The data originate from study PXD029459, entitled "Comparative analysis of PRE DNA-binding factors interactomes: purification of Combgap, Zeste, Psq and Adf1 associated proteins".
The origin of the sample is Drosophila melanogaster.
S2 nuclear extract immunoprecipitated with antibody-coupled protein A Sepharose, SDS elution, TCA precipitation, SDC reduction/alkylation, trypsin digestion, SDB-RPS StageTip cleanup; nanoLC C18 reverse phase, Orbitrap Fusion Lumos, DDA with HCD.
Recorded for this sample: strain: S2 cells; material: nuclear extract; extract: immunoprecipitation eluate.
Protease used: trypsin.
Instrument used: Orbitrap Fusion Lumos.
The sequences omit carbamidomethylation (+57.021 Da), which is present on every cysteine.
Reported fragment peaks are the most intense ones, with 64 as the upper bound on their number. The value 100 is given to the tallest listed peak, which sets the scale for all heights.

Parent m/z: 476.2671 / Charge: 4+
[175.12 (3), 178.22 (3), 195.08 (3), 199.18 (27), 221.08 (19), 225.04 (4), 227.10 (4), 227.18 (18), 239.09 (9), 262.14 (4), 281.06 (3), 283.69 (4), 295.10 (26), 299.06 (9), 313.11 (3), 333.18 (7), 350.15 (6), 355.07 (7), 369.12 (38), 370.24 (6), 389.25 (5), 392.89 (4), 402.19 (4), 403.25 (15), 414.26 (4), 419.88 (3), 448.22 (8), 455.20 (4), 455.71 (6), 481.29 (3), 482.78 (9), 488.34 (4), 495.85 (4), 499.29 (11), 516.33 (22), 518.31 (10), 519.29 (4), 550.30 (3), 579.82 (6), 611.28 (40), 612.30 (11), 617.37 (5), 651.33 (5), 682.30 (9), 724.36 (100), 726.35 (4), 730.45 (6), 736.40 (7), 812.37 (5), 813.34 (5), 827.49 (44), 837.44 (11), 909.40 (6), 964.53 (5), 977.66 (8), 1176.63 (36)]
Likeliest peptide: KQLEINPDHPIVETLR
Certainty: secure, 99%
Molecular formula: C84H140N24O26 | Calculated mass: 1901.0371 Da | Mass error: +1.2 ppm | Explained intensity: 23% | Species: Drosophila melanogaster | Order taken from the database: K1-L3, I5-N6, P7-D8, V12-E13, T14-L15
Explained peaks: y1 = 175.12 | PDH internal = 350.15 | b3 = 370.24 | y3 = 389.25 | y10^3 = 392.89 | y7^2 = 414.26 | y8^2 = 482.78 | b4 = 499.29 | y10-H2O^2 = 579.82 | y5 = 617.37 | y6 = 730.45 | y7 = 827.49 | y10 = 1176.63